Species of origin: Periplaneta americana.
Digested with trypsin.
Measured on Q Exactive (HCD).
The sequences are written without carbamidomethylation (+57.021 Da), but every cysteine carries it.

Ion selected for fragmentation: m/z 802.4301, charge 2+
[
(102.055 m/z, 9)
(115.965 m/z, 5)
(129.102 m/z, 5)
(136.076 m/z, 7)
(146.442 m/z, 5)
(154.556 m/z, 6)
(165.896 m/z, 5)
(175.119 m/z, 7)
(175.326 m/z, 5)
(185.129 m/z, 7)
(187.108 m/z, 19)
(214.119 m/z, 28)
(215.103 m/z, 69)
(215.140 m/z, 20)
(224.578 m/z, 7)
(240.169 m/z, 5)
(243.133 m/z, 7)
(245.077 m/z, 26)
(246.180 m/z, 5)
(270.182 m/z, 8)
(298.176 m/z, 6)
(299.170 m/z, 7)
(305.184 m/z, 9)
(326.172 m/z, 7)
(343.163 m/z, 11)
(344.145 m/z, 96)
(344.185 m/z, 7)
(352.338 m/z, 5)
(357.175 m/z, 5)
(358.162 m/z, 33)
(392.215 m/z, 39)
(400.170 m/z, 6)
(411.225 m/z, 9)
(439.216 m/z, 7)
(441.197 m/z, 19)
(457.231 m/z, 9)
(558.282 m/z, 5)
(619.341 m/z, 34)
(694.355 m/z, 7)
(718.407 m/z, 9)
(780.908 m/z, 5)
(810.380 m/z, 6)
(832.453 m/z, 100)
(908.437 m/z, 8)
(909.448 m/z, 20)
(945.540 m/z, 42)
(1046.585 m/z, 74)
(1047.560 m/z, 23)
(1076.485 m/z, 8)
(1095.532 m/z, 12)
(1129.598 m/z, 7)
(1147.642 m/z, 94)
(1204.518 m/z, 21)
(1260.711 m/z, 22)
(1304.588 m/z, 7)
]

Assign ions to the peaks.
- 102.055: imm. E
- 129.102: y1-H2O
- 187.108: a2
- 214.119: int. NV
- 215.103: b2
- 215.140: int. LT
- 243.133: int. EL
- 245.077: int. N(deam)E
- 305.184: y3
- 326.172: int. ELT-H2O
- 344.145: b3
- 344.185: int. ELT
- 358.162: int. N(deam)EL
- 392.215: y4
- 439.216: b4-H2O
- 457.231: b4
- 558.282: b5
- 619.341: y6
- 718.407: y7
- 832.453: y8
- 945.540: y9
- 1046.585: y10
- 1147.642: y11
- 1260.711: y12

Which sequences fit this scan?
#1 VN(deam)ELTTINVNLSSAK, good

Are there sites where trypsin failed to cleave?
Zero missed sites.

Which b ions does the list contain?
b2, b3, b4 and b5.